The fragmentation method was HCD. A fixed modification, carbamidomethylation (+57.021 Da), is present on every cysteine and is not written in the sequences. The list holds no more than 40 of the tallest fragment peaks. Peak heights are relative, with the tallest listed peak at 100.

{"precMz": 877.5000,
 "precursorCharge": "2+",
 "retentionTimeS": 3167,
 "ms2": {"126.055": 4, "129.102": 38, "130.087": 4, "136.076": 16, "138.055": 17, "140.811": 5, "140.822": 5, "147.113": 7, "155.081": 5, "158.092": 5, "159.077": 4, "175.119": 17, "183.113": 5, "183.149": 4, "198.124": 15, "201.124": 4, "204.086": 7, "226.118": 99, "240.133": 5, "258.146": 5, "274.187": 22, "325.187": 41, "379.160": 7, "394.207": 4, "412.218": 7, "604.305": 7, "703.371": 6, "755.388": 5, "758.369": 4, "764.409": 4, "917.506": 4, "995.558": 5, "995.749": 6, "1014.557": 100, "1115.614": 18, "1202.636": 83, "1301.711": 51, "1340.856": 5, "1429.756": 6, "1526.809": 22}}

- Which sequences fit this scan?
  KVPQVSTPTLVEVSRN, probability 99%

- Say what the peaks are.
  internal PQ-CO 198.124 | internal PQ 226.118 | internal VPQ 325.187 | internal PQVS 412.218 | y5 604.305 | y6 703.371 | y14-NH3++ 755.388 | y8 917.506 | y9 1014.557 | y10 1115.614 | y11 1202.636 | y12 1301.711 | y13 1429.756 | y14 1526.809

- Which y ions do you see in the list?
  y5, y6, y8, y9, y10, y11, y12, y13 and y14.

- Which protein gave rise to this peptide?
  Albumin (ALB, P02768), residues 438 to 453.